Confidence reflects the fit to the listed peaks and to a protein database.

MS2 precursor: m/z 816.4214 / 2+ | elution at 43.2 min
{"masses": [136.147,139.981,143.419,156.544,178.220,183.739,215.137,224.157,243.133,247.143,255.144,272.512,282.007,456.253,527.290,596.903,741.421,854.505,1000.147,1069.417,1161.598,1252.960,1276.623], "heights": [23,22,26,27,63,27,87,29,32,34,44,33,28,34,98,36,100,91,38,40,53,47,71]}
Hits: {"ELLDC[Carbamidomethyl]FITIAPSPR": 0.99}
Mods: carbamidomethylation on C5
From protein: Peptide chain release factor 3 (prfC, A5FIJ7)
Order not shown by the fragments: E1-L2, C5-F6, T8-I9, P11-R14
Explained peaks: 741.421 y7, 527.290 y5, 854.505 y8, 215.137 a2, 1276.623 y11, 1161.598 y10, 255.144 y2-NH3, 456.253 y4, 243.133 b2

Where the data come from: The sample was obtained from Flavobacterium johnsoniae UW101. Conditions of this sample: strain: UW101; material: soluble fraction; extract: SDS-PAGE gel bands, trypsin digest. The peptides come from proteins digested with trypsin. The spectra were recorded on Orbitrap Fusion Lumos.